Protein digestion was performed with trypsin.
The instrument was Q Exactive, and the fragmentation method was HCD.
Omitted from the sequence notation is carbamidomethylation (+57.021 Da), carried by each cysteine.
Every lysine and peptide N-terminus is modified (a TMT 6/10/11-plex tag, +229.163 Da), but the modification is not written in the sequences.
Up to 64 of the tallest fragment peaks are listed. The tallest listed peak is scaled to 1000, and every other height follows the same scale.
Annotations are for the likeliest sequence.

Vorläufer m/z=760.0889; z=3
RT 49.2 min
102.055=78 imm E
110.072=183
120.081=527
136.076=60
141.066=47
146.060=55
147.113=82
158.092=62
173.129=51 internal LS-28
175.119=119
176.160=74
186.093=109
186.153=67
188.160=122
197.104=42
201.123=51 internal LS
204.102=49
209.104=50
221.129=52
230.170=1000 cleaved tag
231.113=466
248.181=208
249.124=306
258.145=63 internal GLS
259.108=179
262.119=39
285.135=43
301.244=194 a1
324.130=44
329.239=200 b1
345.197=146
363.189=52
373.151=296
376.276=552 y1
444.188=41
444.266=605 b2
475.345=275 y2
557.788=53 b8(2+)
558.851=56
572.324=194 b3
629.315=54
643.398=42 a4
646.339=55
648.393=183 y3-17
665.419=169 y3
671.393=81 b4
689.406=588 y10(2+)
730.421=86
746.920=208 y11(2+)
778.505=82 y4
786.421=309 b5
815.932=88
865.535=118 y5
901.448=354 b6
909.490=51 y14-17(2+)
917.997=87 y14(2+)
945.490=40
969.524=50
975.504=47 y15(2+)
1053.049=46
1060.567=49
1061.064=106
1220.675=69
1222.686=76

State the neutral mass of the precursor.
A neutral mass of 2277.245 Da follows from (m/z − 1.00728) × 3.

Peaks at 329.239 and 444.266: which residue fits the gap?
The distance between the peaks is 115.027, which fits the residue mass of aspartate (D), 115.027.

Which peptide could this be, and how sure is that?
VDQVDDGREGLSLW(+3.99)VK
P(correct): 90%
Next best: -

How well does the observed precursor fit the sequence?
Expected m/z 760.0863; deviation +3.4 ppm.

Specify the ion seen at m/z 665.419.
At m/z 665.419: y3, corresponding to the last 3 residues (WVK), charge 1+.

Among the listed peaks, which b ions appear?
b1, b2, b3, b4, b5, b6 and b8.